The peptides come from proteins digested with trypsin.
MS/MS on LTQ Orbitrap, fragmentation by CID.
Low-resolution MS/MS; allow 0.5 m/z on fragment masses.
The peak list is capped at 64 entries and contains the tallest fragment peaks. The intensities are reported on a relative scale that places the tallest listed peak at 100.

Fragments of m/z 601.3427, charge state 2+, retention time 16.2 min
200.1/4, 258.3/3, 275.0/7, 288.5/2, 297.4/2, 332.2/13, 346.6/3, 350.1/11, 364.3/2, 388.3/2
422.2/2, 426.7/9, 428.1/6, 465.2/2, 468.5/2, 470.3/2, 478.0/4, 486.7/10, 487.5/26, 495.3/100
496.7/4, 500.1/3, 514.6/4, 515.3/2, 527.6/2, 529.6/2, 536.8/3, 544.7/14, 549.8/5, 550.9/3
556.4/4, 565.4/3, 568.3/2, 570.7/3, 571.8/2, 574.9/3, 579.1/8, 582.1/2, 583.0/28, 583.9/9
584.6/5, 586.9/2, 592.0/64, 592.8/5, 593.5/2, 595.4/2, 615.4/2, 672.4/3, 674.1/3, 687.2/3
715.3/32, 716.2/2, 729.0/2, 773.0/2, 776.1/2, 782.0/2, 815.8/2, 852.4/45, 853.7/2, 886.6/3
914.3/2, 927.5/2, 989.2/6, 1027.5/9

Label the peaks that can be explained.
715.3 [y6] | 852.4 [y7 +H] | 426.7 [y7(2+)] | 495.3 [y8(2+) +H] | 544.7 [y9(2+) +V] | 350.1 [b3 +LVH] | 914.3 [b8] | 1027.5 [b9 +L] | 332.2 [b3-H2O] | 486.7 [y8-H2O(2+) or y8-NH3(2+)] | 592.0 [parent-H2O(2+)] | 716.2 [y6 M+1]

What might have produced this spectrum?
LVHHLDQALR - confident, 99%

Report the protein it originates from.
Protein translocase subunit SecA (secA, A0A2T5IMH3), residues 286 to 295.

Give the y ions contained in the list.
y6, y7, y8 and y9.

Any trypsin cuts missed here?
There are none.